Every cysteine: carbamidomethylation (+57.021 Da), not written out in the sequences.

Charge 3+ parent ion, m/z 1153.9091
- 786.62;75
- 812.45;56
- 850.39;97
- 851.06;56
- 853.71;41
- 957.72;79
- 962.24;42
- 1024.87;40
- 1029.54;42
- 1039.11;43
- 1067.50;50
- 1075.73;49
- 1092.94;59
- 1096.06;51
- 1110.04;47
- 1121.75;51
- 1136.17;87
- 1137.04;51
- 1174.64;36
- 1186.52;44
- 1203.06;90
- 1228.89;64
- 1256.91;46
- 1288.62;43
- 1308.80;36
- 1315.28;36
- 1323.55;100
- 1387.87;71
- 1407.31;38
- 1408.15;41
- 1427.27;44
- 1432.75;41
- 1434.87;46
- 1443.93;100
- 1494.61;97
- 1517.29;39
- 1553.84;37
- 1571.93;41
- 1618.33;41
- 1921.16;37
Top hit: NGDWTLQQLVDYLTIKPCETFNLEYGTLK [90%]
Modified residues: only the fixed ones | Molecular formula: C157H239N37O49S | Calculated monoisotopic mass: 3458.7068 Da | Precursor mass error: -0.4 ppm | Matched intensity: 33% | Bond coverage: 8 of 28 | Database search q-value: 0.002 | From protein: Dihydroorotase (pyrC, P65905) | Protein positions: 340-368 | Taxon: Staphylococcus aureus | Order not fixed by the main ion series: N1-W4, L6-Q7, Q8-L9, V10-D11, Y12-L13, T14-I15, P17-K29
Peaks accounted for: [(786.62, "y_13++"), (850.39, "y_14++"), (957.72, "y_16++"), (1096.06, "y_18++"), (1203.06, "y_20++"), (1323.55, "y_22++"), (1443.93, "y_24++"), (1494.61, "y_25++"), (1571.93, "y_13")]

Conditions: Material from Staphylococcus aureus subsp. aureus str. Newman was analysed. Experimental condition: strain: Newman; material: cells; medium: chemically defined medium without methionine; treatment: methionine addition after methionine deprivation; dose: 10 mM methionine. Proteolytic enzyme: trypsin. Fragment m/z values are accurate only to about 0.5.